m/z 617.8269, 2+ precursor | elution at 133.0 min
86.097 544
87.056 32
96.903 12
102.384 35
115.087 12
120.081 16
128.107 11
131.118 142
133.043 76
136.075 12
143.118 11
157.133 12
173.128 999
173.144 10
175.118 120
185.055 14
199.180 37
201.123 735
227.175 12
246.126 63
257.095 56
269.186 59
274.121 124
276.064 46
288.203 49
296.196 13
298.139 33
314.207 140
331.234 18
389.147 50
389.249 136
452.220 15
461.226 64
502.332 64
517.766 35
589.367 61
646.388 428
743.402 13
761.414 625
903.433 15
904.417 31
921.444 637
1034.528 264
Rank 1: SLLC[Carbamidomethyl]DGSITLR (confidence 99%)
Modified residues: carbamidomethylation on C4
Monoisotopic mass: 1233.6387 Da
Share of listed intensity explained: 92%
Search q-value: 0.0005
Residues the ladder does not order: S1-L2
Fragment annotation: 86.097 Imm-L/I; 133.043 Imm-C(cam); 173.128 a2; 175.118 y1; 199.180 internal LL-CO; 201.123 b2; 227.175 internal LL; 246.126 internal LC[Carbamidomethyl]-CO; 274.121 internal LC[Carbamidomethyl]; 276.064 internal C[Carbamidomethyl]D; 288.203 y2; 296.196 b3-H2O; 314.207 b3; 389.147 internal LC[Carbamidomethyl]D; 389.249 y3; 452.220 y8-H2O++; 461.226 y8++; 502.332 y4; 517.766 y9++; 589.367 y5; 646.388 y6; 743.402 y7-H2O; 761.414 y7; 903.433 y8-H2O; 904.417 y8-NH3; 921.444 y8; 1034.528 y9

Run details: The sample was prepared from Phormidium sp. OSCR. Cleaved with trypsin. Run on Q Exactive, fragmented with HCD.